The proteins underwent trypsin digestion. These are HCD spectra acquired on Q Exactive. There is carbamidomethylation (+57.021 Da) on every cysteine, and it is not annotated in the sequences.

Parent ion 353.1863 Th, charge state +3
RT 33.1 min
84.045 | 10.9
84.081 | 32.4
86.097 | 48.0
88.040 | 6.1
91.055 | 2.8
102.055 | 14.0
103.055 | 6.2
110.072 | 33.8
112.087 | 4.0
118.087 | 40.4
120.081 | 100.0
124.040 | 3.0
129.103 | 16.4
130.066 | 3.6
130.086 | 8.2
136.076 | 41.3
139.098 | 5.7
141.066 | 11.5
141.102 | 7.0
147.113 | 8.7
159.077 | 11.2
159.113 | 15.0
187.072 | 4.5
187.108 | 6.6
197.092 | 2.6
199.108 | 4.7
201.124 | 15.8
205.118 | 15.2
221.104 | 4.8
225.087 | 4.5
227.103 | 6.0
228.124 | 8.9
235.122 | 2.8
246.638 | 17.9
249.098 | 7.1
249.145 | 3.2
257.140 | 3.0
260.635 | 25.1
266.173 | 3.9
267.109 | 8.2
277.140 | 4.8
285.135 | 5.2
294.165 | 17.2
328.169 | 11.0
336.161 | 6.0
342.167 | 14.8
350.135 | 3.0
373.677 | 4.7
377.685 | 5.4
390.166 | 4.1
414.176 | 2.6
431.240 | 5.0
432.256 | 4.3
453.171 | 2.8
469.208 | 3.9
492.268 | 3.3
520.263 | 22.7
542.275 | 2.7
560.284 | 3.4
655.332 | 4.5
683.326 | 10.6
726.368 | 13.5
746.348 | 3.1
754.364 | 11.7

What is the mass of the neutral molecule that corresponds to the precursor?
1056.537 Da, which is the difference m/z − 1.00728 multiplied by 3.

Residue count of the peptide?
9 residues.

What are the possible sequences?
RHPEYAVSV [0.99]

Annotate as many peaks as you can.
imm(Y) 136.076 | y1 118.087 | imm(H) 110.072 | b4++ 260.635 | b4 520.263 | b2 294.165 | y2 205.118 | b5++ 342.167 | imm(E) 102.055 | a6 726.368 | b6 754.364 | imm(E-H2O) 84.045 | b5 683.326 | y2-H2O 187.108 | b6++ 377.685 | b2-NH3 277.140 | a5 655.332 | int(PEY) 390.166 | imm(R-NH3) 112.087 | a2 266.173 | a4 492.268

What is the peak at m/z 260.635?
m/z 260.635 represents b4++, namely the first 4 residues (RHPE), charge 2+.

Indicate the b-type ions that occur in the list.
b2, b4, b5 and b6.

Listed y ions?
y1 and y2.